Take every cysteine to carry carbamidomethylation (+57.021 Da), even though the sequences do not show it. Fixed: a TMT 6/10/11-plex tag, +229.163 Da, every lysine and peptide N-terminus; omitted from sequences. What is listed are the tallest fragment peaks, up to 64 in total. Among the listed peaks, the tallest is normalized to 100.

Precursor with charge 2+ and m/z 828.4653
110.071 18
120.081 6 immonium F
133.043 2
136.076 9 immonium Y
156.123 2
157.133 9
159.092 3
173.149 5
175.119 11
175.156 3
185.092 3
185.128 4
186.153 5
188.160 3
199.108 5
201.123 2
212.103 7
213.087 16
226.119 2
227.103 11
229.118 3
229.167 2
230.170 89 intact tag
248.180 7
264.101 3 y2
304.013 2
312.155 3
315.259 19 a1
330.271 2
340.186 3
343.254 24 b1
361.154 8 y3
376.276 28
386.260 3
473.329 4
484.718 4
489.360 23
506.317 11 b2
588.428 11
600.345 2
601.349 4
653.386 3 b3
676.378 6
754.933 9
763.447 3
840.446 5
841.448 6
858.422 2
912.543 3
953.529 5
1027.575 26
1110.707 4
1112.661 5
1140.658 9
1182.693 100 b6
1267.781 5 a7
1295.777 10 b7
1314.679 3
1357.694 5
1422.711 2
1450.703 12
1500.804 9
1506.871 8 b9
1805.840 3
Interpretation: IYFGKDIPNM (confidence 99%)
Formula: C72[13C]8H124N14[15N]2O19S
Error: +0.1 ppm
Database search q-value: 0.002
Protein match: Erlin-2 (ERLIN2, O94905)
Measured neutral mass: 1654.916 Da
Specificity: one end was not made by the enzyme
Residues whose order the peaks leave open: G4-D6

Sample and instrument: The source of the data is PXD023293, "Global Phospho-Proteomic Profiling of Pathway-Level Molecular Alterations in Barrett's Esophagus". The sample was taken from Homo sapiens. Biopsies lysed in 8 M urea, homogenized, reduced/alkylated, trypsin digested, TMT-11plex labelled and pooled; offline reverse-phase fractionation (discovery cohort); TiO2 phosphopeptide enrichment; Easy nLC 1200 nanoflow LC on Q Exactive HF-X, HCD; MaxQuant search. Experimental condition: material: esophageal biopsy; multiplexed: Barrett's esophagus, paired adjacent normal and non-Barrett's control biopsies. The peptides result from digestion with trypsin. Acquisition was done on Q Exactive HF-X. Where isotope peaks gave a fragment's charge, it was converted to its singly charged m/z.